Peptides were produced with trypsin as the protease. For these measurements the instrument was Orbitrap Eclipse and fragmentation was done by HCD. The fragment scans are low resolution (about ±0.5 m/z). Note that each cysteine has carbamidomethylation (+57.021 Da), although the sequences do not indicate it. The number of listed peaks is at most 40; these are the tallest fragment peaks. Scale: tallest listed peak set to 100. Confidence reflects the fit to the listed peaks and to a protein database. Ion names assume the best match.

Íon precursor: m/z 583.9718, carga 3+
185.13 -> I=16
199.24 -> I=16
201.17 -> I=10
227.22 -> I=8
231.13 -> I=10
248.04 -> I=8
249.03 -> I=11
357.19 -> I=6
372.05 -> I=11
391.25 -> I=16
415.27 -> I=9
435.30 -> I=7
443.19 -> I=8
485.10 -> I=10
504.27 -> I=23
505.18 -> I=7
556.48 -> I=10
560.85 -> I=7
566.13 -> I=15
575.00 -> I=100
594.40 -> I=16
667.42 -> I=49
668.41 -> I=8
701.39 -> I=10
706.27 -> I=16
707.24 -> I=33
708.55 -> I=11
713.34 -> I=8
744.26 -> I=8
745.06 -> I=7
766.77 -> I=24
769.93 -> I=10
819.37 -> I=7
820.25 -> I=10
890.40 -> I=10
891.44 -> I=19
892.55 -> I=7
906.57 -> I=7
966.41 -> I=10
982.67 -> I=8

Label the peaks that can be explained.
{"391.25": "y3 +SER", "504.27": "y4 +L", "667.42": "y5 +Y", "819.37": "y14++", "227.22": "b2 +LL", "713.34": "b6", "357.19": "b6++", "906.57": "y8-H2O", "199.24": "a2", "505.18": "y4 M+1", "668.41": "y5 M+1"}

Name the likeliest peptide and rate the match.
{"LLQNEDLGTVYLSER": "very high"}

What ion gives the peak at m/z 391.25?
m/z 391.25 is labelled y3, which refers to the last 3 residues (SER), charge 1+.

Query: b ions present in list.
b2 and b6.

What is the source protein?
Pre-rRNA-processing protein TSR1 homolog (Tsr1, Q5SWD9), residues 102 to 116.